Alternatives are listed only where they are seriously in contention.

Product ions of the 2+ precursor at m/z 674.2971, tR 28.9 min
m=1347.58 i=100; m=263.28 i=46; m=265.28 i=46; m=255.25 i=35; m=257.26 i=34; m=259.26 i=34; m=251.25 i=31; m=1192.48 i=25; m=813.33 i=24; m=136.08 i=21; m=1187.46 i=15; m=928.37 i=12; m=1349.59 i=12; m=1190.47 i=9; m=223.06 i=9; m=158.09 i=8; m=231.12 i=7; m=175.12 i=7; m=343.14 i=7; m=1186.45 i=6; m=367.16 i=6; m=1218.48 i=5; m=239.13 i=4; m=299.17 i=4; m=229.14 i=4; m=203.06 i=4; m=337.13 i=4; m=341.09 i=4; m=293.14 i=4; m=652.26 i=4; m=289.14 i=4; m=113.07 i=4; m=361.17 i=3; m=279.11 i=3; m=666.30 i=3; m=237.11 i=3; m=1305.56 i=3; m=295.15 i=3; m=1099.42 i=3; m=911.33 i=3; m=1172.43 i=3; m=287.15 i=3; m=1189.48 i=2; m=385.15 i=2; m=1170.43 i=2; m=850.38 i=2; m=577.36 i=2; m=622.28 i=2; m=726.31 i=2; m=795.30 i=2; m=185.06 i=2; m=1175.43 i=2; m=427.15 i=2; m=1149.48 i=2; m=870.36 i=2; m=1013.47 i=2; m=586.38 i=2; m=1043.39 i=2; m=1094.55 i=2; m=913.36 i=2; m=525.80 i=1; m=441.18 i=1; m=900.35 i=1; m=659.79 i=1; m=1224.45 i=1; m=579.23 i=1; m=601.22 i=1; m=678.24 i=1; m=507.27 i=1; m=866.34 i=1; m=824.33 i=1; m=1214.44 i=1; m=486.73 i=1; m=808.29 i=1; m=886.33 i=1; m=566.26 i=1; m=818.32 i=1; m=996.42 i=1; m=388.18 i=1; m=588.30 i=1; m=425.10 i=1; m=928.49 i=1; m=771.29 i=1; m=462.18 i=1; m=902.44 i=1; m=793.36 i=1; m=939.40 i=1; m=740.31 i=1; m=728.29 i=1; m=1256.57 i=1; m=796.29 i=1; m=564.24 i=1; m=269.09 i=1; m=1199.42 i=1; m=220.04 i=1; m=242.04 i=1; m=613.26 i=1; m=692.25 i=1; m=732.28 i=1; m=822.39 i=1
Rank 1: [+304.2071]-DDSGNGYC[+57.0215]R
Est. probability: 0.90
Mods: a TMTpro tag on the N-terminus and carbamidomethylation on C8
Theoretical neutral mass: 1346.5846 Da
Matched intensity: 29%
Bonds covered: 7 of 8
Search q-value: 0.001
Precursor neutral mass: 1346.580 Da
Specificity: one end was not made by the enzyme
Residues whose order the peaks leave open: G4-N5
Peak annotations: 1347.58 = parent, 813.33 = y7, 136.08 = Imm-Y, 928.37 = y8, 158.09 = y1-NH3, 175.12 = y1, 652.26 = y5-NH3, 911.33 = y8-NH3, 850.38 = b6, 726.31 = y6, 1013.47 = b7, 507.27 = a2, 996.42 = b7-NH3, 793.36 = b5, 796.29 = y7-NH3, 822.39 = a6

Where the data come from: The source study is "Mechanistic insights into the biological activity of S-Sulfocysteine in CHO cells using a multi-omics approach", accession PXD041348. Sample from Cricetulus griseus. Recorded for this sample: run type: fraction series; strain: CHO-K1 GS; material: cells; extract: tryptic peptides, high pH reversed-phase fraction; fraction: fraction 1. Digestion protease: trypsin. MS instrument: timsTOF Pro.